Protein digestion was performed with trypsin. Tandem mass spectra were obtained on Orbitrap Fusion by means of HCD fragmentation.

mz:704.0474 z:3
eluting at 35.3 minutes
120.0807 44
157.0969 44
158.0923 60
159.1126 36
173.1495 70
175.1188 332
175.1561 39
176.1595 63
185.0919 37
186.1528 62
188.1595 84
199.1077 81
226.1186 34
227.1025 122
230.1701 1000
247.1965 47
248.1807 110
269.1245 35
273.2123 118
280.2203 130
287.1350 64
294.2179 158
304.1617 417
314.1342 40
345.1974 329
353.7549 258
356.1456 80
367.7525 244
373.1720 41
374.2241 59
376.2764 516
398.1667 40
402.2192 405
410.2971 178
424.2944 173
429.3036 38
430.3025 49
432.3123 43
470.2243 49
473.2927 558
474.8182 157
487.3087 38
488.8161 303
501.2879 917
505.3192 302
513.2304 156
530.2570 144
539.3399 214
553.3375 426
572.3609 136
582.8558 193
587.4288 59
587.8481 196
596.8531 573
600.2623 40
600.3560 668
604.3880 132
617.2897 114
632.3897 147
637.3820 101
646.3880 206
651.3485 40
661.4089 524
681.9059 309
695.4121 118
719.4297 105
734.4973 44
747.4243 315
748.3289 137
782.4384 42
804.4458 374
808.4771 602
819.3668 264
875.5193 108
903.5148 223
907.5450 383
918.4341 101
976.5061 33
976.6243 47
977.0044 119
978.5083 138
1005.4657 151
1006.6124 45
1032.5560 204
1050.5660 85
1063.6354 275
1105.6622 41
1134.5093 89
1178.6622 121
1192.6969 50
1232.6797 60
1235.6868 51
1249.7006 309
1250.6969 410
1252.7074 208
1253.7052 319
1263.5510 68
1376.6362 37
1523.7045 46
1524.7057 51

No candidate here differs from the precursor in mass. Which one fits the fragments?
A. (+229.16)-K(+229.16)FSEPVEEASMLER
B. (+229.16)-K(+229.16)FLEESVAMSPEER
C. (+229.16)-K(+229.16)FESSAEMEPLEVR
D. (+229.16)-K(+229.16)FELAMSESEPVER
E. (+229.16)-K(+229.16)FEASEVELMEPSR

B

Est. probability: 99%
Identified fragments: y1 (175.1188); y2 (304.1617); y4 (530.2570); y5 (617.2897); y6 (748.3289); y7 (819.3668); y8 (918.4341); y9 (1005.4657); y10 (1134.5093); y11 (1263.5510); y12 (1376.6362); y13 (1523.7045); b1 (587.4288); b1 2+ (294.2179); b2 (734.4973); b2 2+ (367.7525); b3 2+ (424.2944); b4 (976.6243); b4 2+ (488.8161); b5 (1105.6622); b5 2+ (553.3375); b6 (1192.6969); b6 2+ (596.8531); b7 2+ (646.3880); b8 2+ (681.9059); b9 2+ (747.4243); y1-NH3 (158.0923); y2-NH3 (287.1350); y4-NH3 (513.2304); y5-NH3 (600.2623); b6-H2O 2+ (587.8481); b7-H2O 2+ (637.3820); SPE internal (314.1342); PEE internal (356.1456); immonium F (120.0807); tag ion (230.1701); y13 13C (1524.7057)
Likely interfering peptide: (+229.16)-DGVVFGVEK(+229.16) (2+, m/z 704.42): y1 (376.2764); b2 (402.2192); b3 (501.2879); y2 (505.3192); b4 (600.3560); y3 (604.3880); y4 (661.4089); b6 (804.4458); y5 (808.4771); b7 (903.5148); y6 (907.5450); y7 (1006.6124); b8 (1032.5560); y8 (1063.6354)